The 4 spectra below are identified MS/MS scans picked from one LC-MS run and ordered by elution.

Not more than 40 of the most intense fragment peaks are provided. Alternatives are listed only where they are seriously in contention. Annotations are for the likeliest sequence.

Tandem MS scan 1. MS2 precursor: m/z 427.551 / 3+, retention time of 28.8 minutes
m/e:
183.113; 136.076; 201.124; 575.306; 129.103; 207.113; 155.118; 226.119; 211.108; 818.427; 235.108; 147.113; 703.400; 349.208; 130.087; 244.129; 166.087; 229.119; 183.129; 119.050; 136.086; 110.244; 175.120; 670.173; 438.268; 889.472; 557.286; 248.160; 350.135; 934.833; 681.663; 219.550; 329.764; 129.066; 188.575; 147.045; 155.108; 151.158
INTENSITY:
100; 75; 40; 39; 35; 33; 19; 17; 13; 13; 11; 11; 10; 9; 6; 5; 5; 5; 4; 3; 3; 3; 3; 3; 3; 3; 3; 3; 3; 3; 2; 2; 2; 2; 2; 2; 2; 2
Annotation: y1 +K = 147.113; y2 +T = 248.160; y3 +T = 349.208; y5 +PE = 575.306; y6 +K = 703.400; y7 +D = 818.427; y8 +A = 889.472; b2 +[+42.0106]-SV = 229.119; y1-H2O = 129.103; y1-NH3 = 130.087; b2-H2O = 211.108; a2 = 201.124; internal-YA-CO = 207.113; internal-YA = 235.108; internal-DK = 244.129; internal-YAD = 350.135; imm(Y) = 136.076
Interpretation: [+42.0106]-SVYADKPETTK (very strong)
Monoisotopic mass: 1279.6296 Da
Taxon: Homo sapiens

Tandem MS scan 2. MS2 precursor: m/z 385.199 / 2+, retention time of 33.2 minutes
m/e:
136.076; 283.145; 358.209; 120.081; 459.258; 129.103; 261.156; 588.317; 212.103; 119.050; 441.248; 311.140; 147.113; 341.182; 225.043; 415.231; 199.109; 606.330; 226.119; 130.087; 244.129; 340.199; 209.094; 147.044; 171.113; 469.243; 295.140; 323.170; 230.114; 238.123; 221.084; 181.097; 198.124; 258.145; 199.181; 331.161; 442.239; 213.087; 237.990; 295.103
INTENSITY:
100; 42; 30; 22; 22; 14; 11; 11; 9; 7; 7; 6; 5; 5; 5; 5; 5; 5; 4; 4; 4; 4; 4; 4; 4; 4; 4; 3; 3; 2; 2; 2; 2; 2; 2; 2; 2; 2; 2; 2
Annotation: y1 +K = 147.113; y2 +N = 261.156; y3 +P = 358.209; y4 +T = 459.258; y5 +F = 606.330; b2 +YF = 311.140; y1-H2O = 129.103; y1-NH3 = 130.087; y2-NH3 = 244.129; y3-H2O = 340.199; y3-NH3 = 341.182; y4-H2O = 441.248; y5-H2O = 588.317; a2 = 283.145; internal-TP-CO = 171.113; internal-TP-H2O = 181.097; internal-TP = 199.109; internal-PN = 212.103; imm(F) = 120.081; imm(Y) = 136.076
Interpretation: YFTPNK (very strong)
Monoisotopic mass: 768.3806 Da

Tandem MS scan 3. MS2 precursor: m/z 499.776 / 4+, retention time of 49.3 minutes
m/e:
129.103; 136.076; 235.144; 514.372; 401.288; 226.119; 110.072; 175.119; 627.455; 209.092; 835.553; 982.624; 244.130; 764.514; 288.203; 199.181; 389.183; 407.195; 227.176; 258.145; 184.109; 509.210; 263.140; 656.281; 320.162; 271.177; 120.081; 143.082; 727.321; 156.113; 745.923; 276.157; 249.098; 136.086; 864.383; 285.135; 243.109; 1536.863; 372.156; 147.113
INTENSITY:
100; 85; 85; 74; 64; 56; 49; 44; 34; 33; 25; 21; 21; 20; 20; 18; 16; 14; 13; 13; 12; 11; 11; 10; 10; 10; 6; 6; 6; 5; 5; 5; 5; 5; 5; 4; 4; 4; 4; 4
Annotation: y1 +R = 175.119; y2 +L = 288.203; y3 +I = 401.288; y4 +L = 514.372; y5 +L = 627.455; y6 +H = 764.514; y7 +A = 835.553; y8 +F = 982.624; y13++ = 745.923; y2-NH3 = 271.177; internal-LL-CO = 199.181; internal-LL = 227.176; internal-YV-CO = 235.144; internal-GGQ = 243.109; internal-YV = 263.140; internal-HF = 285.135; internal-YVG = 320.162; imm(H) = 110.072; imm(F) = 120.081; imm(Y) = 136.076
Interpretation: SRYVGGQEHFAHLLILR (very strong)
Monoisotopic mass: 1995.0803 Da
Taxon: Homo sapiens

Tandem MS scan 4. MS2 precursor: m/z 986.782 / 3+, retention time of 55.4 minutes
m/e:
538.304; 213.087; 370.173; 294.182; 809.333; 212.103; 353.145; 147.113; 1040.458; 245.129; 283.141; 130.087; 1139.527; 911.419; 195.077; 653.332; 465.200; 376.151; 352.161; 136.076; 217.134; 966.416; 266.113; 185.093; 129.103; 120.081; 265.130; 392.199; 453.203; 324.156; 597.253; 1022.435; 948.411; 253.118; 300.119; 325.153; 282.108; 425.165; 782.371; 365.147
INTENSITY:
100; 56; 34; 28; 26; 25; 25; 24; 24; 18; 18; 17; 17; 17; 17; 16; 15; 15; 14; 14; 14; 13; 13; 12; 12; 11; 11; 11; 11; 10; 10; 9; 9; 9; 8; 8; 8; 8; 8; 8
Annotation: y1 +K = 147.113; y2 +F = 294.182; y4 +PF = 538.304; y5 +D = 653.332; y6 +E = 782.371; y7 +E = 911.419; y8 +E = 1040.458; y9 +V = 1139.527; b2 +NP = 212.103; b3 +A = 283.141; b4 +S = 370.173; b10 = 966.416; y1-H2O = 129.103; y1-NH3 = 130.087; b2-NH3 = 195.077; b3-H2O = 265.130; b3-NH3 = 266.113; b4-H2O = 352.161; b4-NH3 = 353.145; b10-H2O = 948.411; internal-SP = 185.093; internal-PD = 213.087; internal-PF-CO = 217.134; internal-PF = 245.129; internal-SPD-H2O = 282.108; internal-SPD = 300.119; internal-PPE = 324.156; internal-PFF = 392.199; internal-PDPD = 425.165; internal-PPEEGS = 597.253; imm(F) = 120.081
Interpretation: NPASPPEEGSPDPDSTGALVEEEDPFFK (strong)
Monoisotopic mass: 2957.3091 Da
Taxon: Homo sapiens

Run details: Sample organism: Homo sapiens. Peptides were fragmented with HCD.